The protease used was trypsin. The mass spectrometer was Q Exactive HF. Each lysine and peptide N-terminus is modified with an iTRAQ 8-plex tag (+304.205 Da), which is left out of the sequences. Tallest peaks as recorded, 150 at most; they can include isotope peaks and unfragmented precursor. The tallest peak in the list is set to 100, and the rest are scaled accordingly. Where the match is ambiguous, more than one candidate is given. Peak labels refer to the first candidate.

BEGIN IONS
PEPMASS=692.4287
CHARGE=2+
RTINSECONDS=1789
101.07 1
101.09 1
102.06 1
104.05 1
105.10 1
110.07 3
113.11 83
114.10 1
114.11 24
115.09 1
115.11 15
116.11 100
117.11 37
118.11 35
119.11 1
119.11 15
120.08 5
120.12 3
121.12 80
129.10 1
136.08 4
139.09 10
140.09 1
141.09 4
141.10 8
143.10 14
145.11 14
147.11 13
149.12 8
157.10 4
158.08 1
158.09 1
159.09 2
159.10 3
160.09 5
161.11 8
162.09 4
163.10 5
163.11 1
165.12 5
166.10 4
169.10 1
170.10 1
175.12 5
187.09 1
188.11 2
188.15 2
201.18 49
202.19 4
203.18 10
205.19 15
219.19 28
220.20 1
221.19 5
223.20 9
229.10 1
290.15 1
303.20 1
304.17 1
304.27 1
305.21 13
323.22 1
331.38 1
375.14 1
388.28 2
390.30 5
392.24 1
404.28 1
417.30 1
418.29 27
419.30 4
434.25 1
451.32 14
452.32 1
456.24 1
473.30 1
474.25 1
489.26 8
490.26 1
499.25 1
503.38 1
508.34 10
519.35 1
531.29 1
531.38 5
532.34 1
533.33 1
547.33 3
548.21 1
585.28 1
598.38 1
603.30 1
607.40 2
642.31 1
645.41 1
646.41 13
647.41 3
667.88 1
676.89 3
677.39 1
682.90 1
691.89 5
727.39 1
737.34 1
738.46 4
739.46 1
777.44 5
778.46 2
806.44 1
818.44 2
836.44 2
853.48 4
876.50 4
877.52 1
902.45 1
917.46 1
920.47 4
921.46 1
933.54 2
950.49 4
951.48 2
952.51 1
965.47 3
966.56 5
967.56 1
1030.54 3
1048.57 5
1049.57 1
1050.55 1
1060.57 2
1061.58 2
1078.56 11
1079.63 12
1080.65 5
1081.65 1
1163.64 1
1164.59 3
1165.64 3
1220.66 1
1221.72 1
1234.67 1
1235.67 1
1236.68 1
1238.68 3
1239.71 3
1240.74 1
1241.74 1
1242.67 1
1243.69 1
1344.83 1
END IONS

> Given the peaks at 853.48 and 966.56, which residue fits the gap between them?
The difference is 113.08, which corresponds to leucine or isoleucine (L/I), residue mass 113.08.

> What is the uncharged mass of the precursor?
1382.843 Da, i.e. (m/z − 1.00728) × 2.

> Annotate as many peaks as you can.
104.05: immonium M; 113.11: tag reporter; 114.11: tag reporter; 115.11: tag reporter; 116.11: tag reporter; 117.11: tag reporter; 118.11: tag reporter; 119.11: tag reporter; 119.11: tag reporter; 120.12: tag reporter; 121.12: tag reporter; 305.21: whole tag; 390.30: a1; 418.29: b1; 419.30: b1 iso1; 451.32: y1; 452.32: y1 iso1; 503.38: a2; 508.34: y2; 531.38: b2; 607.40: y3; 646.41: b3; 647.41: b3 iso1; 738.46: y4; 739.46: y4 iso1; 777.44: b4; 836.44: y5-NH3; 853.48: y5; 876.50: b5; 933.54: b6; 966.56: y6

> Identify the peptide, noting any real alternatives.
- LLDMVGK	99%

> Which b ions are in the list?
b1, b2, b3, b4, b5 and b6.

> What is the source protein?
GTP-binding protein Rheb (A0A3Q1HN97), residues 103 to 109 (not unique: other genes encoding it, 1).

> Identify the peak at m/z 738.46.
Peak at m/z 738.46, assigned y4: the last 4 residues (MVGK), charge 1+.

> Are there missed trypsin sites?
Missed sites: 0.